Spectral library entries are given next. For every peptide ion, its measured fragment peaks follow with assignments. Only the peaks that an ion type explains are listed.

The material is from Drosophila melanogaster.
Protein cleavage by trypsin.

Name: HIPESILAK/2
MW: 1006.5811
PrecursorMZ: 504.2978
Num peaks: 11
110.0715 44 imm(H)
129.1025 38 y1-H2O+
130.0867 17 y1-NH3+
147.1131 35 y1+
201.1238 9 y2-NH3+
218.1516 7 y2+
223.1562 100 a2+
251.1513 48 b2+
427.2228 10 int. IPES
531.3503 7 y5+
757.4482 65 y7+
Match probability: 95%